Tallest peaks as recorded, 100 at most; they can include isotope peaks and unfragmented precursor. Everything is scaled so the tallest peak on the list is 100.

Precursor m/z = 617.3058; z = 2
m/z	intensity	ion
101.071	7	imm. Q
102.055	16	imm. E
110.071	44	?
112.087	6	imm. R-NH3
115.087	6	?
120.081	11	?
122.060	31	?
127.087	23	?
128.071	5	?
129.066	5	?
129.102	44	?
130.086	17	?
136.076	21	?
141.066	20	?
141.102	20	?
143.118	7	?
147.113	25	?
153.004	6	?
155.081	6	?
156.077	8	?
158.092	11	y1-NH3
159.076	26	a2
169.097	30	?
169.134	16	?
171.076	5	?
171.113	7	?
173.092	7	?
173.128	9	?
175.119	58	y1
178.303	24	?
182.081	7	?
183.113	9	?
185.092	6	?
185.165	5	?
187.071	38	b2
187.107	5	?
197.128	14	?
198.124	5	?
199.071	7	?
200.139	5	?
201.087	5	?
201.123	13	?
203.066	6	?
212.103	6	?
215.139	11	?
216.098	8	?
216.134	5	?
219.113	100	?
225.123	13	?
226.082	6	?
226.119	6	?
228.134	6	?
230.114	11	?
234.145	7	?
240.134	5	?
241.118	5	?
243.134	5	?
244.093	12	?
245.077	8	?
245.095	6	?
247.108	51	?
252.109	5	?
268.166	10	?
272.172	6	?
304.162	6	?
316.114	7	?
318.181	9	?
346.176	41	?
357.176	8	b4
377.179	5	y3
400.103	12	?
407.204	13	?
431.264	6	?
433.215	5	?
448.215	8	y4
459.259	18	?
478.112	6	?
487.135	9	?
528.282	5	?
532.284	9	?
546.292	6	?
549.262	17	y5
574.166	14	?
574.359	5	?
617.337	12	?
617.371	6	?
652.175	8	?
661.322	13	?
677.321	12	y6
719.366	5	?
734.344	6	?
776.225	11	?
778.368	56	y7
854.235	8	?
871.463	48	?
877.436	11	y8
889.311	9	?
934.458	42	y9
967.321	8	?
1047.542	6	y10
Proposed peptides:
* GELGVTQTASDR, probability 99%
Molecular formula: C49H84N16O21
Theoretical neutral mass: 1232.5997 Da
Precursor mass error: -2.1 ppm
Share of listed intensity explained: 23%
Protein: Cubilin (O3P69_001286, A0AAW0URK2)
Protein positions: 2729-2740
Measured neutral mass: 1232.597 Da
Residues the ladder does not order: G1-E2, S10-D11

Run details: Taxonomy: Scylla paramamosain. Digestion was done with trypsin. Which instrument and fragmentation? Orbitrap Fusion Lumos and HCD.